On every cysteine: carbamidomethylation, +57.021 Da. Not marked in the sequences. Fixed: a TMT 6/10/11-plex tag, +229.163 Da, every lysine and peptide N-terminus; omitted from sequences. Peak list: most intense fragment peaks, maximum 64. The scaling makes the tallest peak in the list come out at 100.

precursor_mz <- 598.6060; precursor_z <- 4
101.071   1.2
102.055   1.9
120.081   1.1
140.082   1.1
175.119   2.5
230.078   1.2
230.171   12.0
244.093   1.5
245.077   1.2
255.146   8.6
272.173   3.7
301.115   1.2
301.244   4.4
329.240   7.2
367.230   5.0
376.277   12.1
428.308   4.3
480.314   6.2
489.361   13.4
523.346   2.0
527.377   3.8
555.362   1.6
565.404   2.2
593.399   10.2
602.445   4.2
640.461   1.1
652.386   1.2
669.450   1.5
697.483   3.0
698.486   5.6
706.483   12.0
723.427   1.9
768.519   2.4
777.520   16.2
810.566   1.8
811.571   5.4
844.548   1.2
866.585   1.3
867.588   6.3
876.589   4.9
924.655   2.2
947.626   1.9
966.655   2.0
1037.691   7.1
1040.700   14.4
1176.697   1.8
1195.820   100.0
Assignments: 376.277 = y1+; 489.361 = y2+; 602.445 = y3+; 844.548 = y5+; 367.230 = b1+; 480.314 = b2+; 593.399 = b3+; 706.483 = b4+; 777.520 = b5+; 876.589 = b6+; 947.626 = b7+; 1176.697 = b9+; 565.404 = a3+; 301.115 = internal-AND; 101.071 = imm Q; 102.055 = imm E; 230.171 = intact tag
Interpretation: HILLAVANDEELNQLLK [0.99]
Mods: only the fixed ones
Theoretical neutral mass: 2390.3939 Da
Precursor error: +0.4 ppm
Matched intensity: 35%
Bond coverage: 12 of 16
Order not fixed by the main ion series: N8-D9, E10-L12, N13-Q14

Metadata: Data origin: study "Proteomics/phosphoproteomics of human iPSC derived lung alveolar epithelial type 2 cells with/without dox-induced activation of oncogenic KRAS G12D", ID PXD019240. The sample material stems from Homo sapiens. Conditions of this sample: strain: iPSC line with NKX2-1 GFP and SFTPC tdTomato reporters; material: iPSC-derived alveolar epithelial type 2 cells; genotype: doxycycline-inducible KRAS G12D in AAVS1; extract: whole proteome; tmt mix: doxycycline vs vehicle. Proteolytic enzyme: trypsin. The mass spectrometer used for acquisition was Q Exactive HF-X. Note that fragments of known charge are reported as if singly charged.